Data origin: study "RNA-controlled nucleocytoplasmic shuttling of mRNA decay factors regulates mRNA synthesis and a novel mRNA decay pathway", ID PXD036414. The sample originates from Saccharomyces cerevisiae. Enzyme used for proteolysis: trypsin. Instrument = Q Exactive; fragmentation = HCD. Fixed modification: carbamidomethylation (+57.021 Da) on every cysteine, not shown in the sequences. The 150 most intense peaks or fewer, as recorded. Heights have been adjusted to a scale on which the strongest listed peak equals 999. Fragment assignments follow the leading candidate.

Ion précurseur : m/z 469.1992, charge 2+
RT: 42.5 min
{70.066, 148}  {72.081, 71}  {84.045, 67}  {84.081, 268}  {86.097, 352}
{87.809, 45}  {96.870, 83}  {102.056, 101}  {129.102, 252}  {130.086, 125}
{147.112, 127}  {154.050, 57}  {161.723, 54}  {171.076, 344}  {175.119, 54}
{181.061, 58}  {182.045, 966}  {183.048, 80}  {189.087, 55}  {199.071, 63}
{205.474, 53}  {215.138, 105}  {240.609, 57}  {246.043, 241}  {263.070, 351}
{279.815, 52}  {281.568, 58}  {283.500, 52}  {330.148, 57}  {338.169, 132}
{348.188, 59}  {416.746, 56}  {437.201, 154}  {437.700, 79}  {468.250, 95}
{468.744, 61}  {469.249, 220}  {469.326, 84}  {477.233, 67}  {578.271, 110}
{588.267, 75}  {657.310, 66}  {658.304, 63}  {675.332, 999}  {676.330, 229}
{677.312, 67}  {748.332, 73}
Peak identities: y1 = 147.11; y3 = 348.19; y4 = 477.23; y5 = 578.27; y6 = 675.33; y6 2+ = 338.17; b2 = 263.07; y1-H2O = 129.10; y1-NH3 = 130.09; y6-NH3 = 658.30; b2-CH4SO = 199.07; p-CH4SO 2+ = 437.20; imm(P) = 70.07; imm(E-H2O) = 84.05; imm(K-NH3) = 84.08; imm(E) = 102.06; p-CH4SO 2+ 13C = 437.70; y6 13C = 676.33
Suggested sequence: DM[Oxidation]PTESNK [confident, 99%]
PTMs: oxidation on M2
Elemental formula: C36H60N10O17S
Precursor error: -2.1 ppm
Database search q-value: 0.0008
Taxon: Saccharomyces cerevisiae
Neutral mass: 936.384 Da
Residues whose order the peaks leave open: D1-M2, S6-N7